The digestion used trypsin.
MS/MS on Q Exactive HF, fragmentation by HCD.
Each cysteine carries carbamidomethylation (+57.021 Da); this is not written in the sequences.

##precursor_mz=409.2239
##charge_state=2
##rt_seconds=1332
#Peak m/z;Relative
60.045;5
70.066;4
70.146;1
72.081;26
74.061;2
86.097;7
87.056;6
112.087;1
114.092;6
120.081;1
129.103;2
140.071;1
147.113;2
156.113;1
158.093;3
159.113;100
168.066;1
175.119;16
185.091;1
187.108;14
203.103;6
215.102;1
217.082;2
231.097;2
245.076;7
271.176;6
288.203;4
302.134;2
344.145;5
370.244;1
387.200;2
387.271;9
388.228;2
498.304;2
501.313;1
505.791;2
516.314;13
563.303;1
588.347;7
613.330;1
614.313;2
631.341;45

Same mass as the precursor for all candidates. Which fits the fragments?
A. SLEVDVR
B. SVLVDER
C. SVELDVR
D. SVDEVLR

(D)
b and y ions matched: 1 for A, 3 for B, 3 for C and 7 for D.

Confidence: confident
Matched peaks: {"a1+": 60.045, "Imm-V": 72.081, "Imm-L/I": 86.097, "Imm-R-NH3": 112.087, "y1-NH3+": 158.093, "a2+": 159.113, "y1+": 175.119, "b2+": 187.108, "internal-VD": 215.102, "internal-DE-CO": 217.082, "internal-DE": 245.076, "y2-NH3+": 271.176, "y2+": 288.203, "b3+": 302.134, "internal-VDE": 344.145, "y3-NH3+": 370.244, "y3+": 387.271, "y4-H2O+": 498.304, "y4+": 516.314, "y5-H2O+": 613.330, "y5-NH3+": 614.313, "y5+": 631.341}